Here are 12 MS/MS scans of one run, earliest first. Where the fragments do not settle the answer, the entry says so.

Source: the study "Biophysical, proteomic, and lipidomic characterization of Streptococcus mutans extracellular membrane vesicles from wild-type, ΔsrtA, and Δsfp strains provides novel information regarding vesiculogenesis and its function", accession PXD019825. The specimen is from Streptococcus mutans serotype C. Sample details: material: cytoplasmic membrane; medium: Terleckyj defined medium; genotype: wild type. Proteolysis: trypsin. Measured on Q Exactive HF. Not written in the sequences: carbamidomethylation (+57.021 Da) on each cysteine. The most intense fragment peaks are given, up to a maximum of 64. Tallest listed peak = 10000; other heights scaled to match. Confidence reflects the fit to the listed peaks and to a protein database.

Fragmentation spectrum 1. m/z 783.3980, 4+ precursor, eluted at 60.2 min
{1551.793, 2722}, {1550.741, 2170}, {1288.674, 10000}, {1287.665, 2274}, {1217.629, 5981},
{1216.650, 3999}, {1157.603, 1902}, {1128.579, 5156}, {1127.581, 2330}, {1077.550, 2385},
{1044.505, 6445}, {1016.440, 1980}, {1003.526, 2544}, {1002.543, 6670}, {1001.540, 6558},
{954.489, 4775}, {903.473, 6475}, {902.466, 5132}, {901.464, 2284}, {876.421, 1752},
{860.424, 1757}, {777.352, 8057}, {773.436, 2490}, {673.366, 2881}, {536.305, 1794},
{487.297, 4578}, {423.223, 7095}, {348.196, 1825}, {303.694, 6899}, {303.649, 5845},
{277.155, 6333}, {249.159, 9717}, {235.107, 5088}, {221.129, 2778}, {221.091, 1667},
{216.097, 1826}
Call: SFGDKNQVTFVDIKHQQIGGEQHIFEK isolated at M+1
Confidence: 80%
Explained peaks: 777.352 [b7]; 423.223 [y3]; 1044.505 [y9]; 235.107 [b2]; 673.366 [y5]; 1003.526 [y17^2+]; 1127.581 [y19^2+]; 1157.603 [y10]; 536.305 [y4]; 876.421 [b8]

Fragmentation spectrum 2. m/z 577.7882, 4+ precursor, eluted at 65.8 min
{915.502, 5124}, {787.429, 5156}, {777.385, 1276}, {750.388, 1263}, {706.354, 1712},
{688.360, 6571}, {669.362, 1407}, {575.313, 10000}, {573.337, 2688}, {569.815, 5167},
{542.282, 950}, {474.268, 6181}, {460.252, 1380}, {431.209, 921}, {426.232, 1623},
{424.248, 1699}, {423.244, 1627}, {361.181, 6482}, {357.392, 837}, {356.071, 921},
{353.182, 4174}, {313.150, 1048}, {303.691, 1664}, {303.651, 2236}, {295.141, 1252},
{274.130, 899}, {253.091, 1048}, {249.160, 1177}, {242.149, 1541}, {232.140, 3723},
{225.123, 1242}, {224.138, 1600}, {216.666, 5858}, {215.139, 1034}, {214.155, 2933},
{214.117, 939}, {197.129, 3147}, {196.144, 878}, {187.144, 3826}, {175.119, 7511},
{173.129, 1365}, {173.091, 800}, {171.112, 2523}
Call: IGATTIYVTHDQTEAMTLADR isolated at M+1
Confidence: 90%
Formula: C98H159N27O35S
Monoisotopic mass: 2306.1213 Da
Explained peaks: 575.313 [y5]; 175.119 [y1]; 361.181 [y3]; 474.268 [y4]; 214.155 [a3]; 171.112 [b2]; 706.354 [y6]; 426.232 [b5-H2O]; 224.138 [b3-H2O]; 242.149 [b3]; 777.385 [y7]

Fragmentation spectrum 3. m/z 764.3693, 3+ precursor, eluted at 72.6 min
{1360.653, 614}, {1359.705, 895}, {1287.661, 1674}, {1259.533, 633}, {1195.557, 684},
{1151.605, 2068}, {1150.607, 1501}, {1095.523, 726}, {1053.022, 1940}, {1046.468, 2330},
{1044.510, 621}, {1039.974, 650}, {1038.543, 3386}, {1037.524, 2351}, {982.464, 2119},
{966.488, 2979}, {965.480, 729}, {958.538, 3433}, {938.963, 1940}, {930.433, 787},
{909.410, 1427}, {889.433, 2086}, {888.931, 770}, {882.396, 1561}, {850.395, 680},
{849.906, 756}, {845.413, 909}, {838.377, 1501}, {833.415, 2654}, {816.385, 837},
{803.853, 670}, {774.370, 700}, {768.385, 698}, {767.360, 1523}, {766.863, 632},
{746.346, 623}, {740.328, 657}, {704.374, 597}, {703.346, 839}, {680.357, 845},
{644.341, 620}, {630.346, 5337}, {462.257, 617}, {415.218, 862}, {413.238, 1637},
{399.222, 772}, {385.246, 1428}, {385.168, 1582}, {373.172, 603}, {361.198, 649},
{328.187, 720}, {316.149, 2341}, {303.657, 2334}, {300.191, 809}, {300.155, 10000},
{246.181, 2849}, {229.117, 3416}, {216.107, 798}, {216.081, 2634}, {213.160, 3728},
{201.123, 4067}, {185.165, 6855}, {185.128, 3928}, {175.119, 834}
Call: VLSDLGVDMTNVHAAGGVEM(ox)MK isolated at M+1
Confidence: 55%
Next best: VLSDLGVDMTNVHAAGGVEMM(ox)K isolated at M+1 - 35%
Too few site-determining ions to place the modification firmly.
Species: Streptococcus mutans
Explained peaks for the first candidate: 185.165 [a2]; 213.160 [b2]; 1046.468 [y10]; 838.377 [y8]; 909.410 [y9]; 845.413 [y9-CH4SO]; 415.218 [b4]; 703.346 [y7-CH4SO]; 300.191 [b3]; 803.853 [y15^2+]; 746.346 [y14^2+]

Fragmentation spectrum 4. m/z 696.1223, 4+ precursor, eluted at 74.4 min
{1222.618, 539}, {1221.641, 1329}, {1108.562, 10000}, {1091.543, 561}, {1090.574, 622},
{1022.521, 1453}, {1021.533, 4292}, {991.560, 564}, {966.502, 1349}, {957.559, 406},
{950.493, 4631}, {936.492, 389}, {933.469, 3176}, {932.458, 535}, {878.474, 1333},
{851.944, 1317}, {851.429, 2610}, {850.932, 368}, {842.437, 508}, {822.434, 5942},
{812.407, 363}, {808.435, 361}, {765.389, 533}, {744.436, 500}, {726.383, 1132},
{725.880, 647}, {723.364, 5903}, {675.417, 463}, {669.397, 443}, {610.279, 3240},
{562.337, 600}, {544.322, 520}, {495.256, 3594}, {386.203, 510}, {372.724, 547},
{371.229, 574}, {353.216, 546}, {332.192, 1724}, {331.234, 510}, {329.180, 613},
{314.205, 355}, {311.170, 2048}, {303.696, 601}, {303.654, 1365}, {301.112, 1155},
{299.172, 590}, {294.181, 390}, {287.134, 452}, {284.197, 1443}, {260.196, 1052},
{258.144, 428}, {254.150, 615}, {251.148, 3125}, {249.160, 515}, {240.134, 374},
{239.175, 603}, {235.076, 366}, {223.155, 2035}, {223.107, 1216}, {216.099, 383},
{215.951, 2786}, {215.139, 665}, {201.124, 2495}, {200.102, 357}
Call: HLPLTLSM(ox)GISYGNANHSQIGQIALK isolated at M+2
Confidence: 70%
Next best: HLPLTLSM(ox)GISYGN(deam)ANHSQIGQIALK isolated at M+1 - 10%; HLPLTLSM(ox)GISYGNAN(deam)HSQIGQIALK isolated at M+1 - 10%
The extra dalton could be deamidation or an isotope peak.
Species: Streptococcus mutans
Explained peaks for the first candidate: 251.148 [b2]; 851.429 [y16^2+ isotope]; 223.155 [a2]; 966.502 [b9]; 726.383 [y14^2+ isotope]; 260.196 [y2]; 725.880 [y14^2+]; 562.337 [b5]; 372.724 [b7-H2O^2+]; 544.322 [b5-H2O]; 331.234 [y3]; 744.436 [b7-H2O]; 675.417 [b6]; 957.559 [y9]; 850.932 [y16^2+]; 314.205 [y3-NH3]

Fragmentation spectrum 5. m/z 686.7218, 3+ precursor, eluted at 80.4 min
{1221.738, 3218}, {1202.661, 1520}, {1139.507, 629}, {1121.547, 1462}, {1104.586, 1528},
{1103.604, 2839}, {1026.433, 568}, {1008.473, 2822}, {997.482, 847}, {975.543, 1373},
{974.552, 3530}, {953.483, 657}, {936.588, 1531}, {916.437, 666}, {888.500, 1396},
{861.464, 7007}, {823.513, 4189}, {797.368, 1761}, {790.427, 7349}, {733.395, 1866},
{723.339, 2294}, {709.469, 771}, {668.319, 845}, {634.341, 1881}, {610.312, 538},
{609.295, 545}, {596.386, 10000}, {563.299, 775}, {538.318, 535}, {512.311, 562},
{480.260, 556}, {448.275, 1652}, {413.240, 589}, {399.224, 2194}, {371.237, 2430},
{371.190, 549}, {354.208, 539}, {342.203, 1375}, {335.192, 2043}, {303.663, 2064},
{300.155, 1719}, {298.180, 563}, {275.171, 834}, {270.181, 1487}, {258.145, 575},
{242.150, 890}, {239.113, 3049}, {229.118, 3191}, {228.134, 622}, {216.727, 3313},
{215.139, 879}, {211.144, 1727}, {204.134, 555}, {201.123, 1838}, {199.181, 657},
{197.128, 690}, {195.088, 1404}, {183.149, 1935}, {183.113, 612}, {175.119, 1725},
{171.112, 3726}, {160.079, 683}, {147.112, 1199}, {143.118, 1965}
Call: THGAIENIGDLLNIPKPVR isolated at M+1
Confidence: 99%
Formula: C91H153N27O27
Monoisotopic mass: 2056.1429 Da
Species: Streptococcus mutans
Explained peaks: 596.386 [y5]; 823.513 [y7]; 1221.738 [y11]; 239.113 [b2]; 1008.473 [b10]; 371.237 [y3]; 723.339 [b7]; 399.224 [internal IGDL]; 175.119 [y1]; 936.588 [y8]; 1121.547 [b11]; 342.203 [internal DLL]; 242.150 [internal GAI]; 709.469 [y6]; 480.260 [b5]; 371.190 [internal GAIE]; 609.295 [b6]; 354.208 [y3-NH3]

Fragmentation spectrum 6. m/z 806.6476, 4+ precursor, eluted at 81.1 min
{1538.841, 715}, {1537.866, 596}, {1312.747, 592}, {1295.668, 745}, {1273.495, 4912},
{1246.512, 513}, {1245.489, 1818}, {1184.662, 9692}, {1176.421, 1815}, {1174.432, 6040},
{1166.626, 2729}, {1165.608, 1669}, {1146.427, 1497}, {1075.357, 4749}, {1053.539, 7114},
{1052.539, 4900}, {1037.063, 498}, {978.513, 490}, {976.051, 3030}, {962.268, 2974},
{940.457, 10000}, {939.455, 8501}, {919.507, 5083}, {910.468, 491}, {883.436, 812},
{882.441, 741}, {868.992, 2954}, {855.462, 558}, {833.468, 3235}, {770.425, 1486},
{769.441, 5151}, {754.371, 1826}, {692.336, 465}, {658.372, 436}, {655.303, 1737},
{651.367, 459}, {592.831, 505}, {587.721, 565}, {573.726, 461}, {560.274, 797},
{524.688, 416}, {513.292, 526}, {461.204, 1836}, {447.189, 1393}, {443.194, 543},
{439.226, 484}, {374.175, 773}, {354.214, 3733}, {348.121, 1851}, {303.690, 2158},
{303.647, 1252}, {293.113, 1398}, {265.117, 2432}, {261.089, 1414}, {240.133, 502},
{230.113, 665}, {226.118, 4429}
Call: YEDCADADLVVITAGAPQKPGETRLDLVGK with a sodium ion in place of a proton (+21.982 Da); the site is not settled
Confidence: 40%
Explained peaks: 1184.662 [y11]; 1174.432 [b10]; 769.441 [y14^2+]; 919.507 [y18^2+]; 1273.495 [b11]; 1075.357 [b9]; 226.118 [internal PQ]; 354.214 [internal PQK]; 833.468 [y16^2+]; 976.051 [y19^2+]; 962.268 [b8]; 868.992 [y17^2+]; 265.117 [a2]; 293.113 [b2]; 230.113 [internal TAG]; 1537.866 [y14]; 1312.747 [y12]; 513.292 [y14^3+]; 592.831 [y11^2+]

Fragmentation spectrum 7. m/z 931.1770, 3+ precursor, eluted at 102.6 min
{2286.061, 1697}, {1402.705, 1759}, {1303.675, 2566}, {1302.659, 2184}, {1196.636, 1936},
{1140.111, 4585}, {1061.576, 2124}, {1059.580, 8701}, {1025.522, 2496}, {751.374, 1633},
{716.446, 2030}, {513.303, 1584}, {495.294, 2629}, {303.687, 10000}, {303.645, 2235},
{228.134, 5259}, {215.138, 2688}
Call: GAVATLLVQQGTLHVQDPIVVGN(deam)TFGR
Confidence: 25%
Next best: GAVATLLVQQGTLHVQ(deam)DPIVVGNTFGR - 15%; GAVATLLVQ(deam)QGTLHVQDPIVVGNTFGR - 10%; GAVATLLVQQ(deam)GTLHVQDPIVVGNTFGR - 10%
Too few site-determining ions to place the modification firmly.
Explained peaks for the first candidate: 228.134 [b3]; 1140.111 [y21^2+]; 215.138 [internal TL]; 495.294 [b6-H2O]; 1303.675 [y12]; 1025.522 [y19-NH3^2+]; 751.374 [y7]; 513.303 [b6]

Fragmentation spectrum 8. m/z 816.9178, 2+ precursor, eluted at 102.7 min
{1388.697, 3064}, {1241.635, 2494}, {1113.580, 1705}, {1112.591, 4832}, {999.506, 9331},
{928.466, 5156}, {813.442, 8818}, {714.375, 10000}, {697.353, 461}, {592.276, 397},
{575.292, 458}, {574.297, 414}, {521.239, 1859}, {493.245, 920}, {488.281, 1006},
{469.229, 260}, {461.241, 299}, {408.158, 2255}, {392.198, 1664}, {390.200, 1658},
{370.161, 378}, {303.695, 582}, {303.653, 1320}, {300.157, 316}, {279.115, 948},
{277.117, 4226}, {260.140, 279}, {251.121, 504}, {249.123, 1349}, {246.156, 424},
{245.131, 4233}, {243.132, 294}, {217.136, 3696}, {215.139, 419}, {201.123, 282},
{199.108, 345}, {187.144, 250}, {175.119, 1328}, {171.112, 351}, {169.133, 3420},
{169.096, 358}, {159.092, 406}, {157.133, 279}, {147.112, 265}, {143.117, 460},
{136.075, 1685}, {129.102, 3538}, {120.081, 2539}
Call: IMFEIADVPEE(me)VAR
Confidence: 85%
Formula: C73H117N17O23S
Monoisotopic mass: 1631.8229 Da
Mass error: -1.1 ppm
Species: Streptococcus mutans
Explained peaks: 714.375 [y6]; 999.506 [y9]; 813.442 [y7]; 928.466 [y8]; 1112.591 [y10]; 245.131 [b2]; 277.117 [internal FE]; 217.136 [a2]; 1388.697 [y12]; 120.081 [imm. F]; 1241.635 [y11]; 408.158 [internal MFE]; 521.239 [b4]; 392.198 [b3]; 390.200 [internal FEI]; 249.123 [internal FE-CO]; 175.119 [y1]; 488.281 [y4]; 279.115 [internal MF]; 493.245 [a4]; 251.121 [internal MF-CO]; 697.353 [y6-NH3]; 143.117 [internal VA-CO]; 246.156 [y2]; 215.139 [internal EI-CO]; 370.161 [internal PEE(me)]; 171.112 [internal VA]; 461.241 [internal FEIA]; 243.132 [internal EI]; 469.229 [internal VPEE(me)]

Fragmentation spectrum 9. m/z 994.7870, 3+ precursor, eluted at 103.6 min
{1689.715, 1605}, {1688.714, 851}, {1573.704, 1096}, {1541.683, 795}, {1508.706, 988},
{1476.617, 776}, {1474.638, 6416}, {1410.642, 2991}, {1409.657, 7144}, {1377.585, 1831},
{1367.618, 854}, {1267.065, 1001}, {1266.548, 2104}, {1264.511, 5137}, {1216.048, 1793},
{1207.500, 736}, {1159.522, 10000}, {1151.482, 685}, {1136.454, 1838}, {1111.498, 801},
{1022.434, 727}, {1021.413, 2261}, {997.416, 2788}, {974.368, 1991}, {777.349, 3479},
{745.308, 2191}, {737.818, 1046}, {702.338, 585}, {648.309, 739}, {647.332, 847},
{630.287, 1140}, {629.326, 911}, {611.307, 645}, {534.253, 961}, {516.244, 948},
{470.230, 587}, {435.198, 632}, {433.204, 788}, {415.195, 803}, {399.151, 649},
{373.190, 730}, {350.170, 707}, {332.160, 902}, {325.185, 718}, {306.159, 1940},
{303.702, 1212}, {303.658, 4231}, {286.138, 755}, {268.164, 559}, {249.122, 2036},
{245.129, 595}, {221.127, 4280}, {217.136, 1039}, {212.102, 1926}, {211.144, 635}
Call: TFTTTLPNIPADDVPLGADEDENVEMR plus a sodium ion in place of a proton (+21.982 Da), site not determined
Confidence: 90%
Species: Streptococcus mutans
Explained peaks: 1159.522 [y21^2+]; 1409.657 [b13]; 1474.638 [y13]; 1264.511 [y11]; 221.127 [a2]; 777.349 [y6]; 997.416 [y18^2+]; 1021.413 [y8]; 249.122 [b2]; 306.159 [y2]; 212.102 [internal PN]; 1136.454 [y9]; 1377.585 [y12]; 1216.048 [y22^2+]; 1689.715 [y15 isotope]; 630.287 [y5-H2O]; 1573.704 [y14]; 737.818 [y13^2+]; 1508.706 [b14]; 534.253 [b5-H2O]; 332.160 [b3-H2O]; 1367.618 [y25^2+]; 1688.714 [y15]; 647.332 [b6-H2O]; 433.204 [b4-H2O]; 648.309 [y5]; 1207.500 [y10]; 325.185 [internal LPN]; 350.170 [b3]; 211.144 [internal LP]; 435.198 [y3]; 268.164 [internal PLG]

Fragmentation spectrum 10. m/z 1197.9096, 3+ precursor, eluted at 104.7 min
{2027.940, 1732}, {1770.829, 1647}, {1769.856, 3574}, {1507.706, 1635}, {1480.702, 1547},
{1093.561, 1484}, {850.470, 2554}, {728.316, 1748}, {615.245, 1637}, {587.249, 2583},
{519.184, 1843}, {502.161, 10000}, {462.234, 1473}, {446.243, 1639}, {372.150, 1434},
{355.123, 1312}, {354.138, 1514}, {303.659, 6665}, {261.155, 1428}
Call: QNEM(ox)ILEAYSPLGTGSIFDNQTAQDLANKYNK isolated at M+2
Confidence: 40%
Next best: QNEM(ox)ILEAYSPLGTGSIFDN(deam)QTAQDLANKYNK isolated at M+1 - 15%
The extra dalton could be deamidation or an isotope peak.
Explained peaks for the first candidate: 502.161 [b4-NH3]; 1769.856 [y15]; 850.470 [y7]; 519.184 [b4]; 615.245 [b5-NH3]; 354.138 [b3-H2O]; 1093.561 [y9]; 372.150 [b3]; 261.155 [y2]; 355.123 [b3-NH3]

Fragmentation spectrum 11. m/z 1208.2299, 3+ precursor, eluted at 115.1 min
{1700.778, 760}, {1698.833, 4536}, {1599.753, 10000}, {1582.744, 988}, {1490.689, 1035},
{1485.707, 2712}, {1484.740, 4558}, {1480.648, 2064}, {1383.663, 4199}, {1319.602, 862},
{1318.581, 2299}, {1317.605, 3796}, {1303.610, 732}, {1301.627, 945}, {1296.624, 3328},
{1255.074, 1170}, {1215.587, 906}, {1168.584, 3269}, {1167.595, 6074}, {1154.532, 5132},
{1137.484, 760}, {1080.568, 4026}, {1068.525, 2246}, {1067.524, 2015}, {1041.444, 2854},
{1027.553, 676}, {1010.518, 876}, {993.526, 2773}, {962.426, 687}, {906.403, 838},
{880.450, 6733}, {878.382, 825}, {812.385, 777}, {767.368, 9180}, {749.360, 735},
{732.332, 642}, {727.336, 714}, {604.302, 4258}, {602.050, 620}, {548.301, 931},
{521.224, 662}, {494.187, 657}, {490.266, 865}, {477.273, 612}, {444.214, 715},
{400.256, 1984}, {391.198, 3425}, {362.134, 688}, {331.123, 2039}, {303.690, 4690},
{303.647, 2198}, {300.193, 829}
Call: FTQEKDEYLYYSENLVDTSESSLIYNVTDR isolated at M+1
Confidence: 95%
Formula: C160H237N37O59
Monoisotopic mass: 3620.6682 Da
Species: Streptococcus mutans
Explained peaks: 1599.753 [y14]; 767.368 [y6]; 880.450 [y7]; 1167.595 [y10]; 1154.532 [b9]; 1484.740 [y13]; 1698.833 [y15]; 604.302 [y5]; 1383.663 [y12]; 1080.568 [y9]; 1317.605 [b10]; 391.198 [y3]; 1296.624 [y11]; 1041.444 [b8]; 993.526 [y8]; 1485.707 [y25-H2O^2+]; 1480.648 [b11]; 331.123 [internal SEN]; 1582.744 [y14-NH3]; 490.266 [y4]; 878.382 [b7]; 749.360 [b6]; 962.426 [b15^2+]; 521.224 [b8^2+]; 494.187 [internal YSEN]; 732.332 [b6-NH3]; 477.273 [internal SLIY]

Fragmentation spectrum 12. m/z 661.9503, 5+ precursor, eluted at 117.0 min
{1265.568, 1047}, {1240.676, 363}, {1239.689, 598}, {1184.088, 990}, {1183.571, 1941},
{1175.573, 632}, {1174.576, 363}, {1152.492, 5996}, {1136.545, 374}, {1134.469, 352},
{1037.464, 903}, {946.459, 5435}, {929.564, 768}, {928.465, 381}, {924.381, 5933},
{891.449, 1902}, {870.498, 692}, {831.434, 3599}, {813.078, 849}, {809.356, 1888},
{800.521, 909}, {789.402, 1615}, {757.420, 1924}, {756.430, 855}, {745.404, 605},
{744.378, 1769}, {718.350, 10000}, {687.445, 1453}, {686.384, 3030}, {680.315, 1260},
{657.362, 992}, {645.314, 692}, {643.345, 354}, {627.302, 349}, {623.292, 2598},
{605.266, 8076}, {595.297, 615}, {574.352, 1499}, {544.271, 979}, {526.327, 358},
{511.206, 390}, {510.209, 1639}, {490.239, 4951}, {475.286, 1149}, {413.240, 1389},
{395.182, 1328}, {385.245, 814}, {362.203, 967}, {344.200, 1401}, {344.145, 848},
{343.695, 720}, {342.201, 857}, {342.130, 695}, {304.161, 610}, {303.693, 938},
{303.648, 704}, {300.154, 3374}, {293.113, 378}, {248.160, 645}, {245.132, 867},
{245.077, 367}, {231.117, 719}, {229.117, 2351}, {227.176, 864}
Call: LADIIMVLAPDEIQKDIYKDEIAPNLSAGK and a sodium ion in place of a proton (+21.982 Da), position not fixed by the fragments
Confidence: 40%
Explained peaks: 300.154 [b3]; 686.384 [y7]; 757.420 [y8]; 789.402 [y21^3+]; 344.200 [y4-H2O]; 413.240 [b4]; 475.286 [y5]; 657.362 [b6]; 362.203 [y4]; 756.430 [b7]; 813.078 [y22^3+]; 385.245 [a4]; 343.695 [y7^2+]; 870.498 [y9]; 1136.545 [y11]; 1174.576 [y21-H2O^2+]; 526.327 [b5]